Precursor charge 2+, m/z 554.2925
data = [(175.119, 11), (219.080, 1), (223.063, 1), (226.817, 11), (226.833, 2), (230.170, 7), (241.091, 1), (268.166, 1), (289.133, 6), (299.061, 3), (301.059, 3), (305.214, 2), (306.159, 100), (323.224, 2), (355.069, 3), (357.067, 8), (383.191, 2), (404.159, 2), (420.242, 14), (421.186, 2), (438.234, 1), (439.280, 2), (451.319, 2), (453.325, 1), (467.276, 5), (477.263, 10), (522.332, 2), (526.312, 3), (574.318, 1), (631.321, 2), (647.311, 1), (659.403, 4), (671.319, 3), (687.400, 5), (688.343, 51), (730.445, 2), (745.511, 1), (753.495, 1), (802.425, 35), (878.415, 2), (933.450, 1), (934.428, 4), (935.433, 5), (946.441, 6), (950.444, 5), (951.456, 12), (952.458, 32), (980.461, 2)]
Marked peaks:
306.159 → y2
688.343 → y6
802.425 → b5
420.242 → b1
175.119 → y1
477.263 → b2
289.133 → y2-NH3
687.400 → b4
659.403 → a4
671.319 → y6-NH3
305.214 → whole tag
404.159 → y3-NH3
383.191 → int(GPLD)
631.321 → y5
421.186 → y3
268.166 → int(GPL)
574.318 → b3
Best candidate: [TMTpro]-DGPLDMR
Match probability: 0.99
Other contenders: none found
Elemental formula: C40[13C]7H79N11[15N]2O15S; Matched intensity: 66%

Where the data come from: Enzyme: trypsin. What were the spectra measured on? Orbitrap Fusion Lumos.